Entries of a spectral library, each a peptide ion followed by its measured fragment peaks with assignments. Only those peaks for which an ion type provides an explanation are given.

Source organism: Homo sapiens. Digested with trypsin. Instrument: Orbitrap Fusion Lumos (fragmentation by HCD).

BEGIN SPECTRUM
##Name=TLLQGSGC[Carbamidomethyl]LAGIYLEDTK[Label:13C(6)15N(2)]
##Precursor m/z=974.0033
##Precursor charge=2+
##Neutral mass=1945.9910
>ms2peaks
136.075 | 20 imm. Y
137.116 | 8 y1-H2O
155.127 | 13 y1
186.086 | 7 QG internal
187.144 | 97 a2
215.139 | 99 b2
242.150 | 38 LQ internal
256.174 | 40 y2
277.154 | 8 IY internal
299.172 | 11 LQG internal
328.224 | 25 b3
371.202 | 23 y3
482.232 | 8 y4-H2O
500.245 | 36 y4
613.331 | 36 y5
776.393 | 84 y6
801.390 | 19 y15-H2O++
810.397 | 8 y15++
889.477 | 15 y7
946.499 | 81 y8
1017.536 | 71 y9
1130.616 | 30 y10
1290.645 | 15 y11
1347.667 | 45 y12
1434.705 | 34 y13
1491.726 | 100 y14
1602.758 | 25 y15-NH3
END SPECTRUM
Confidence in the match: 99%